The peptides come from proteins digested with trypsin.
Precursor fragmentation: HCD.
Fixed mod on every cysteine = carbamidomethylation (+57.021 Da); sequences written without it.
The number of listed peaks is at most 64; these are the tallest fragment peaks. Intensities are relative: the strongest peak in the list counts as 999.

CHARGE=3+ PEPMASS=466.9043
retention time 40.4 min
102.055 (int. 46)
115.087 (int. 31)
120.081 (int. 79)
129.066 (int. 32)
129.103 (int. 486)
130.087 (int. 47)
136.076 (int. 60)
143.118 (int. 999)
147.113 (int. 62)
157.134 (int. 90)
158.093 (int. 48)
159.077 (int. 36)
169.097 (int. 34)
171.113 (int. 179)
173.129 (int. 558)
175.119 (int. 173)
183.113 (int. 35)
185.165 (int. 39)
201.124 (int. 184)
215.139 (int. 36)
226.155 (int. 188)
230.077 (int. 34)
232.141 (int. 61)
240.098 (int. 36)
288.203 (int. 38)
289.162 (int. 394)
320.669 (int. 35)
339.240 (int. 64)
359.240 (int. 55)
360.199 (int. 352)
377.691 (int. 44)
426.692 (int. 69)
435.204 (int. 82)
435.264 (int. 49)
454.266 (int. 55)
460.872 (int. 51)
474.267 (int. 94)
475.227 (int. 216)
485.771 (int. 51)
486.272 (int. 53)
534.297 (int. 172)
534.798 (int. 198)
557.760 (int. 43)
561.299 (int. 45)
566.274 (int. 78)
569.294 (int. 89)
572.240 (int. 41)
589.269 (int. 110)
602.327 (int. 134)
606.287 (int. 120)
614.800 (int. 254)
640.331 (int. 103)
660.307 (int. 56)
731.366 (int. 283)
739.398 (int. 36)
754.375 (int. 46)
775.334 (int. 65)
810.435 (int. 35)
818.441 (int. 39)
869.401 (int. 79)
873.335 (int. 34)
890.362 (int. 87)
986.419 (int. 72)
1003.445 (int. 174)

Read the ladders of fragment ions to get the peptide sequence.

Precursor record: m/z 466.9043 | charge 3+ | neutral mass 1397.691 Da.

y ions in order from the C-terminus, measured from water plus a proton (19.018):
y1 175.119: +156.101 = R
y2 232.141: +57.022 = G
y3 289.162: +57.021 = G
y4 360.199: +71.037 = A
y5 475.227: +115.028 = D
y6 589.269: +114.042 = N
y7 660.307: +71.038 = A
y8 775.334: +115.027 = D
y9 890.362: +115.028 = D
y10 1003.445: +113.083 = L/I
MH+ exceeds the last y ion by 395.25, corresponding to a stretch that the mass alone does not identify

b series | from N-terminus | start H+ (1.007):
b2 171.113: +170.106 = a gap that may be A + V, or G + L/I (this step gives no order)
b 739.398: +568.285 = a stretch that the mass alone does not identify
b 810.435: +71.037 = A

Joining the ladders at b 171.113 and y 1003.445: 225.15 = a gap that may be K + P (this step gives no order)

What the steps support is [170.106 Da][225.15 Da]LDDANDAGGR; they leave the rest open. Leu and Ile weigh the same, so both are written L.

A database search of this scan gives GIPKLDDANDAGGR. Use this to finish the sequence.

170.106: GI, 170.106 by calculation
225.15: PK, 225.148 by calculation
The peptide's calculated mass is 1397.690 Da.

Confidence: 0.99
Peaks accounted for: 175.12 -> y1; 232.14 -> y2; 289.16 -> y3; 360.20 -> y4; 475.23 -> y5; 589.27 -> y6; 660.31 -> y7; 775.33 -> y8; 890.36 -> y9; 1003.45 -> y10; 566.27 -> y11++; 614.80 -> y12++; 171.11 -> b2; 739.40 -> b7; 810.44 -> b8; 158.09 -> y1-NH3; 572.24 -> y6-NH3; 873.34 -> y9-NH3; 986.42 -> y10-NH3; 557.76 -> y11-NH3++; 606.29 -> y12-NH3++; 143.12 -> a2; 129.07 -> int(AG); 226.16 -> int(PK); 230.08 -> int(ND); 339.24 -> int(IPK); 454.27 -> int(PKLD); 569.29 -> int(PKLDD); 640.33 -> int(PKLDDA)